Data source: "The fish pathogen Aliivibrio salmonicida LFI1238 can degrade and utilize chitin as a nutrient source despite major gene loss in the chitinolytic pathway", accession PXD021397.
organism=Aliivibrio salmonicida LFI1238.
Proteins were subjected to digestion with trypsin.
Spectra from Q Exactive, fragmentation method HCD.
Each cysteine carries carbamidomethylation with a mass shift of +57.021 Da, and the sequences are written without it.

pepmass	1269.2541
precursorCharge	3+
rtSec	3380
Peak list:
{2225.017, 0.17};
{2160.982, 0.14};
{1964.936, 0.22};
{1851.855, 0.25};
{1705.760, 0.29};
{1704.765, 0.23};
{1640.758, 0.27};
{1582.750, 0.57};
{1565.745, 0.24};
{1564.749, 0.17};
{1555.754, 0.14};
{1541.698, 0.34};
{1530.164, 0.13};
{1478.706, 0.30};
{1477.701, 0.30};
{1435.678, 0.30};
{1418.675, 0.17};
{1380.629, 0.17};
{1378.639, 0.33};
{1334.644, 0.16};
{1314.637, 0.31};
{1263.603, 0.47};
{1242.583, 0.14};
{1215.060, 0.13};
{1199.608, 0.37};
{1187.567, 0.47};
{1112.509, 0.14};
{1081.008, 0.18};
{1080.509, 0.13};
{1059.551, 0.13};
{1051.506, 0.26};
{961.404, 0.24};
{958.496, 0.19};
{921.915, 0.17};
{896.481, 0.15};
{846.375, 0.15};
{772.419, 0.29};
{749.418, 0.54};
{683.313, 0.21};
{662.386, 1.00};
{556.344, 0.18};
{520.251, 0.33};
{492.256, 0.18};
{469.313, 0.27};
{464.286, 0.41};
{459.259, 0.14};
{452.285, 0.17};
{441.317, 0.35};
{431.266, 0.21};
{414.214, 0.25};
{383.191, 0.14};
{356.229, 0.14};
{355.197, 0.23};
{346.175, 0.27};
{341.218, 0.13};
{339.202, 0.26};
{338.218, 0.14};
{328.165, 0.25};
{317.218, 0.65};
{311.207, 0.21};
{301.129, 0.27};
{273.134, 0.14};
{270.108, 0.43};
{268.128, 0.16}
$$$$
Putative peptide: KLNISSEWNDFTFPGDIHYYN(deam)GM(ox)YFSPTFIGK
How sure: very high
Formula: C179H245N39O52S
Theoretical neutral mass: 3804.7447 Da
Precursor mass error: -1.1 ppm
Intensity explained: 83%
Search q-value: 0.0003
Organism: Aliivibrio salmonicida
Order taken from the database: K1-N3, S6-E7, N9-D10, P14-D16, G22-M23, P27-T28, I30-K32
Peak labels:
270.108 internal-PGD
273.134 internal-WN-CO
301.129 internal-WN
317.218 y3
328.165 internal-TFP-H2O
338.218 b3-H2O
339.202 b3-NH3
341.218 internal-LNI
346.175 internal-TFP
356.229 b3
383.191 internal-PGDI
414.214 internal-IHY
441.317 a4
452.285 b4-NH3
459.259 internal-PTFI
464.286 y4
469.313 b4
520.251 internal-PGDIH
556.344 b5
662.386 y6
683.313 internal-PGDIHY
749.418 y7
772.419 b7
896.481 y8
958.496 b8
1051.506 b18^2
1059.551 y9
1080.509 y19-CH4SO^2
1081.008 y19-CH4SO^2 13C
1112.509 y19^2
1187.567 b10
1199.608 y11-CH4SO
1263.603 y11
1314.637 y12-CH4SO
1334.644 b11
1378.639 y12
1435.678 b12
1477.701 y13-CH4SO
1478.706 y13-CH4SO 13C
1541.698 y13
1564.749 b13-H2O
1565.745 b13-H2O 13C
1582.750 b13
1640.758 y14-CH4SO
1704.765 y14
1705.760 y14 13C
1851.855 b16
1964.936 b17